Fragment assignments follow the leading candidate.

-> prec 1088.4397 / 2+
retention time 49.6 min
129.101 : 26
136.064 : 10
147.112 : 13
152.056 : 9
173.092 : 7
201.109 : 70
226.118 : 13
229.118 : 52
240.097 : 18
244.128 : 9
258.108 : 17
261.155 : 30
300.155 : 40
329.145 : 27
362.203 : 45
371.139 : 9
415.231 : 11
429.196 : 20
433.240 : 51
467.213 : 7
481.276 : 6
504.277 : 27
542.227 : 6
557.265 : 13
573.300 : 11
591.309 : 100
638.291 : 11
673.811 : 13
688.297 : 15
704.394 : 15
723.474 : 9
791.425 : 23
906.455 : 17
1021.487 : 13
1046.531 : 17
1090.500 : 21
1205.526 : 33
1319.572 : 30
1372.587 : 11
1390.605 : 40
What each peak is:
y1 +K	147.112
y2 +N	261.155
y3 +T	362.203
y4 +A	433.240
y5 +A	504.277
y6 +S	591.309
y7 +I	704.394
y8 +S	791.425
y9 +D	906.455
y10 +D	1021.487
b2 +DL	229.118
b3 +A	300.155
b4 +E	429.196
b6 +QM	688.297
y1-H2O	129.101
y2-NH3	244.128
y4-H2O	415.231
y6-H2O	573.300
y11-H3PO4	1090.500
y12-H3PO4	1205.526
y13-H3PO4	1319.572
y14-H3PO4	1390.605
internal AT	173.092
internal EQ-H2O	240.097
internal EQ	258.108
internal AEQ	329.145
Likeliest peptide: DLAEQMANDS[Phospho]DDSISAATNK, probability 0.99
PTMs: phosphorylation on S10 | Molecular formula: C82H135N24O41PS | Theoretical neutral mass: 2174.8675 Da | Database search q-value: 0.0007 | Source protein: Double-strand break repair protein MRE11 (MRE11, P49959) | Taxon: Homo sapiens | Measured neutral mass: 2174.865 Da | Specificity: one end was not made by the enzyme

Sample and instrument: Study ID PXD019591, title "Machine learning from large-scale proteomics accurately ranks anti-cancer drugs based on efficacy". Sample organism: Homo sapiens. For digestion, trypsin was used. The mass spectrometer was Q Exactive Plus.